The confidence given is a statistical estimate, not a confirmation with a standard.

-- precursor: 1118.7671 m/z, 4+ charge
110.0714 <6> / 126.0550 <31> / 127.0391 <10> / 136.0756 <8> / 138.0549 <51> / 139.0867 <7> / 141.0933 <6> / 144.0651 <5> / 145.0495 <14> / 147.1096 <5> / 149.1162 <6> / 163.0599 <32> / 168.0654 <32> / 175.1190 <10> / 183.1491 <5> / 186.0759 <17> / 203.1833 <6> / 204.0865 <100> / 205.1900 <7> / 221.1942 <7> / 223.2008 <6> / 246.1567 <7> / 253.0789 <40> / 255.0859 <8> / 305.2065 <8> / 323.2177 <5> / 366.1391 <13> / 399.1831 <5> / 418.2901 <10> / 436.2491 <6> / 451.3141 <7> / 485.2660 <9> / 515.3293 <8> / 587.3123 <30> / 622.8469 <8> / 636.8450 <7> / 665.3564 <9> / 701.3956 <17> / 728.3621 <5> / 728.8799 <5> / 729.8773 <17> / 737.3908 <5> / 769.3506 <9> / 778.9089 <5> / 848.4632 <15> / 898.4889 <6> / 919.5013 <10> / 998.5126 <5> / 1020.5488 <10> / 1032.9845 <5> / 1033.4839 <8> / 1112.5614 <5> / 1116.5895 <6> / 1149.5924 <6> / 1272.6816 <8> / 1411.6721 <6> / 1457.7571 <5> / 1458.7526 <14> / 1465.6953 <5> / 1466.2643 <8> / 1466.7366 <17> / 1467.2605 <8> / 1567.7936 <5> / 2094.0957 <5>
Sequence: [iTRAQ8plex]-LLHDDAFGVGEPLN[Glycan:HexNAc2Hex7]ETAFGEGLVAR (very likely)
PTMs: an iTRAQ 8-plex tag on the N-terminus and an N-glycan of composition HexNAc2Hex7 on N14
Calculated mass: 4471.0366 Da
Precursor error: +0.6 ppm
Matched intensity: 59%
Bonds covered: 16 of 24
Protein: Alpha-mannosidase (C7M84_021358, A0A3R7QZR3)
Location: 841-865
Measured neutral mass: 4471.039 Da
Peak labels:
110.0714 <6> immonium H / 126.0550 <31> unassigned / 127.0391 <10> unassigned / 136.0756 <8> unassigned / 138.0549 <51> HexNAc fragment / 139.0867 <7> unassigned / 141.0933 <6> unassigned / 144.0651 <5> HexNAc fragment / 145.0495 <14> unassigned / 147.1096 <5> unassigned / 149.1162 <6> unassigned / 163.0599 <32> unassigned / 168.0654 <32> HexNAc-2H2O / 175.1190 <10> y1 / 183.1491 <5> unassigned / 186.0759 <17> HexNAc-H2O / 203.1833 <6> unassigned / 204.0865 <100> HexNAc / 205.1900 <7> unassigned / 221.1942 <7> unassigned / 223.2008 <6> unassigned / 246.1567 <7> y2 / 253.0789 <40> unassigned / 255.0859 <8> unassigned / 305.2065 <8> unassigned / 323.2177 <5> unassigned / 366.1391 <13> HexHexNAc / 399.1831 <5> unassigned / 418.2901 <10> b1 / 436.2491 <6> unassigned / 451.3141 <7> unassigned / 485.2660 <9> b6++ / 515.3293 <8> y5 / 587.3123 <30> b8++ / 622.8469 <8> unassigned / 636.8450 <7> b9++ / 665.3564 <9> b10++ / 701.3956 <17> y7 / 728.3621 <5> unassigned / 728.8799 <5> y14-NH3++ / 729.8773 <17> b11++ / 737.3908 <5> y14++ / 769.3506 <9> unassigned / 778.9089 <5> unassigned / 848.4632 <15> y8 / 898.4889 <6> b5 / 919.5013 <10> y9 / 998.5126 <5> b16-NH3++ / 1020.5488 <10> y10 / 1032.9845 <5> unassigned / 1033.4839 <8> unassigned / 1112.5614 <5> unassigned / 1116.5895 <6> b7 / 1149.5924 <6> y11 / 1272.6816 <8> b9 / 1411.6721 <6> unassigned / 1457.7571 <5> unassigned / 1458.7526 <14> b11 / 1465.6953 <5> unassigned / 1466.2643 <8> Y0++ / 1466.7366 <17> unassigned / 1467.2605 <8> unassigned / 1567.7936 <5> Y1++ / 2094.0957 <5> unassigned

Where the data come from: This sample is of Penaeus vannamei origin. Conditions of this sample: material: hepatopancreas; treatment: white spot syndrome virus infection; time: 12 h post infection. The digest was prepared with trypsin. MS instrument: Q Exactive HF.